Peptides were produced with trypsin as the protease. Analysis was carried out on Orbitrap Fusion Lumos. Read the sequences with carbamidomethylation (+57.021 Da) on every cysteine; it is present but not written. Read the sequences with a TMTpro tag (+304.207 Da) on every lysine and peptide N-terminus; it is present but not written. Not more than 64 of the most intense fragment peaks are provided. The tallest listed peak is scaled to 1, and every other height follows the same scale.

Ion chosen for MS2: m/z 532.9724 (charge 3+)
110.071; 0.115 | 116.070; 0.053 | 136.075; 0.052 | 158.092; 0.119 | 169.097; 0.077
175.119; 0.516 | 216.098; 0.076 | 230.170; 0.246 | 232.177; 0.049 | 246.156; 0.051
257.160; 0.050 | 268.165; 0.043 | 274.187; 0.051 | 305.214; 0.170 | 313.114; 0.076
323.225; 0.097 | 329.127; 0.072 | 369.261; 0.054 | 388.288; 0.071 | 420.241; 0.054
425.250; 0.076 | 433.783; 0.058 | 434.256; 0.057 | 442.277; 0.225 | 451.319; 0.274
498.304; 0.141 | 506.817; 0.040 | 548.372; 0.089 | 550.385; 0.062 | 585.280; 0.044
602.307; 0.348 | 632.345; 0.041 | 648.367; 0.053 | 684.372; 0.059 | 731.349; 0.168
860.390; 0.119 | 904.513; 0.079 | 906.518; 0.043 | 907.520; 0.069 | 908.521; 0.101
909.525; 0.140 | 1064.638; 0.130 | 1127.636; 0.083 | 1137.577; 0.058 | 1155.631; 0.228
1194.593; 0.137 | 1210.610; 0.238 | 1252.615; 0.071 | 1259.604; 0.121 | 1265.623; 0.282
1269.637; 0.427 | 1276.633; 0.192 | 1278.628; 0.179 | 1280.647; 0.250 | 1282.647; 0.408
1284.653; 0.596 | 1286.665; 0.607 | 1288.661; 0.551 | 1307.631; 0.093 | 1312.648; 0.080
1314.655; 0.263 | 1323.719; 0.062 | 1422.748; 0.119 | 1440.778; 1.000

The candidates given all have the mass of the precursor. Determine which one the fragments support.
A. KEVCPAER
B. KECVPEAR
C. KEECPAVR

C = KEECPAVR. Matched b and y fragment ions: 5 for A, 6 for B and 11 for C.

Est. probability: 99%
Ions assigned: 175.119 y_1, 274.187 y_2, 442.277 y_4, 602.307 y_5, 731.349 y_6, 860.390 y_7, 369.261 b_1^2+, 433.783 b_2^2+, 498.304 b_3^2+, 1155.631 b_4, 1323.719 b_6, 158.092 y_1-NH3, 257.160 y_2-NH3, 425.250 y_4-NH3, 585.280 y_5-NH3, 1127.636 a_4, 268.165 internal-PAV, 329.127 internal-CPA, 305.214 intact tag